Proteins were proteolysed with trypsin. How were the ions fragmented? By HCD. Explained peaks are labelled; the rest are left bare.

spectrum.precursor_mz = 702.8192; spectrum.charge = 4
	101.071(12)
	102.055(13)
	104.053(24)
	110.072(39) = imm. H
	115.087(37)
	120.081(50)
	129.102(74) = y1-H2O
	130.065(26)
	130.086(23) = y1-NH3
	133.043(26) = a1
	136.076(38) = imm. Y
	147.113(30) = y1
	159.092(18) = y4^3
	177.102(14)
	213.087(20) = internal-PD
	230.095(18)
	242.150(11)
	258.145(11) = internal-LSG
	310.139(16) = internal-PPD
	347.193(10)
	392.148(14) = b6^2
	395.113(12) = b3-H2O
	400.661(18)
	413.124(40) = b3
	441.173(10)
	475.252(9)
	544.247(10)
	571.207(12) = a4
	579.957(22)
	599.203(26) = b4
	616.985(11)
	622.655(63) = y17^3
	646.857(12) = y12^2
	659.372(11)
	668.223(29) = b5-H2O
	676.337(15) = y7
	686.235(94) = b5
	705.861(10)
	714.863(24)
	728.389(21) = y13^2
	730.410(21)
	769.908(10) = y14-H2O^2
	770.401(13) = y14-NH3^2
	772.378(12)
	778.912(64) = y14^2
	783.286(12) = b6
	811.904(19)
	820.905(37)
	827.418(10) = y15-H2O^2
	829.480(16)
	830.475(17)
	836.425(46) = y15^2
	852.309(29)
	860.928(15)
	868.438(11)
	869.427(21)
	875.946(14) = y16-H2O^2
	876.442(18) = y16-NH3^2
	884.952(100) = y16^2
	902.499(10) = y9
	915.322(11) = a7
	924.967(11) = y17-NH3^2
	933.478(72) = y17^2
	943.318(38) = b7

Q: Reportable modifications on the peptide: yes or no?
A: Yes. Reportable: carbamidomethylation on C1 and carbamidomethylation on C7.

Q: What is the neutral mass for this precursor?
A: By the relation M = (m/z − 1.00728) × 4, M is 2807.248 Da.

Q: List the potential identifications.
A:
1. C(+57.02)DHWSPC(+57.02)PPDTYAYRLLSGGGRDK (0.99)

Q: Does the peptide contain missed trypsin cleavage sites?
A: Count: 2. Location: after R15 and R22.

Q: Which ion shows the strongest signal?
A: The peak at m/z 884.952 comes from y16^2, that is, the last 16 residues (PDTYAYRLLSGGGRDK), charge 2+.